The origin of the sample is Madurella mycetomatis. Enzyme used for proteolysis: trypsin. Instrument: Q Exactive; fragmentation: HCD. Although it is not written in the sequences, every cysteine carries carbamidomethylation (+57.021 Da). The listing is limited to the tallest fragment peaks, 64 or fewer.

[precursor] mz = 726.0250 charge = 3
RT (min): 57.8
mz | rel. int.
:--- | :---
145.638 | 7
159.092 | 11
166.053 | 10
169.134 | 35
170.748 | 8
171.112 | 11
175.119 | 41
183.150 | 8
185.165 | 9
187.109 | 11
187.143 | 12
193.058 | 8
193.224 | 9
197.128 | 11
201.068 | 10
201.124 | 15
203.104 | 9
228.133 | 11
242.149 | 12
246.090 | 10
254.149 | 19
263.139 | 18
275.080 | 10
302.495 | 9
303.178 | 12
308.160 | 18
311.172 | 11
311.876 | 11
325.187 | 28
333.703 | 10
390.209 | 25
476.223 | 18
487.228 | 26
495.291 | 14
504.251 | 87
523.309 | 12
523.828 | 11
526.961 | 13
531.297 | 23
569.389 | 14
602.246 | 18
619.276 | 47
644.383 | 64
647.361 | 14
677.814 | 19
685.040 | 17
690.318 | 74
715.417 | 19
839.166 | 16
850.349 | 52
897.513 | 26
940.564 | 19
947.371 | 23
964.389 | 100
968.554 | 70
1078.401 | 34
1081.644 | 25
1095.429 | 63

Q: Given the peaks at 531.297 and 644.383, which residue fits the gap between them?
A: They sit 113.086 apart, and that matches leucine or isoleucine (L/I) (residue mass 113.084).

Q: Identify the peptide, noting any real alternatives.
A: KMTLGLPVGAIMNCADNSGAR (99%)

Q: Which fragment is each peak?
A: 964.389 -> y9, 504.251 -> y5, 690.318 -> y7, 968.554 -> b10, 644.383 -> b6, 1095.429 -> y10, 850.349 -> y8, 619.276 -> y6, 175.119 -> y1, 169.134 -> PV-28 internal, 1078.401 -> y10-17, 325.187 -> PVGA internal, 487.228 -> y5-17, 897.513 -> b9, 1081.644 -> b11, 390.209 -> y4, 531.297 -> b5, 947.371 -> y9-17, 254.149 -> PVG internal, 940.564 -> a10, 602.246 -> y6-17, 242.149 -> GAI internal, 303.178 -> y3, 171.112 -> LG internal, 228.133 -> VGA internal, 197.128 -> PV internal, 246.090 -> MN internal, 275.080 -> NC internal